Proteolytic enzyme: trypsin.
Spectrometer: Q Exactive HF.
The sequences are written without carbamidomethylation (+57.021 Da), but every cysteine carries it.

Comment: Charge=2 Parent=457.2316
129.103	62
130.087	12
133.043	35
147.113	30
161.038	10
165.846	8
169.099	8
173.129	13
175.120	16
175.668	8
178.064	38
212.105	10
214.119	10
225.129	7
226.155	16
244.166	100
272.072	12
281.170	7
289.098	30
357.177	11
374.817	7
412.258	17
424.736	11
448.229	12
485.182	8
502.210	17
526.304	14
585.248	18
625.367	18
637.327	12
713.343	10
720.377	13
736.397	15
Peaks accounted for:
- 129.103: y1-H2O
- 130.087: y1-NH3
- 133.043: a1
- 147.113: y1
- 169.099: PA internal
- 212.105: NP internal
- 214.119: VN internal
- 226.155: y2-H2O
- 244.166: y2
- 272.072: b2-NH3
- 289.098: b2
- 412.258: y4
- 448.229: precursor-H2O++
- 485.182: b4-NH3
- 502.210: b4
- 526.304: y5
- 625.367: y6
- 736.397: y7-NH3
Best candidate: CQVNPAPK, probability 0.99
Molecular formula: C38H64N12O12S
Precursor mass error: -0.1 ppm
Share of listed intensity explained: 70%
Cleavages seen: 5 of 7
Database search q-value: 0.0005
Observed mass: 912.449 Da
Residues the ladder does not order: C1-Q2, P5-A6